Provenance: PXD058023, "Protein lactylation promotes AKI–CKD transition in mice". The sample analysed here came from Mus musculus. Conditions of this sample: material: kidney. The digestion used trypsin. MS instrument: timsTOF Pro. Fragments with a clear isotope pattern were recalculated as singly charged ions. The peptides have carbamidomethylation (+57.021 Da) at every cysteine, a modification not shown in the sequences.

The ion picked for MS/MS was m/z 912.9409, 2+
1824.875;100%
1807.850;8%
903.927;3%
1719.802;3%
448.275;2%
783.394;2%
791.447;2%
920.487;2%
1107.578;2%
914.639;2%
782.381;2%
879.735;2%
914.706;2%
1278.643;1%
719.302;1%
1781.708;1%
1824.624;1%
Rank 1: NFGGGNTAWEEK[hydroxyisobutyryl]TLSK
Chance of being right: 0.40
Observed mass: 1823.867 Da
What each peak is: 448.275: y4; 719.302: b8; 782.381: y14²⁺; 791.447: y6; 903.927: p-H2O²⁺; 920.487: y7; 1278.643: y10; 1824.875: p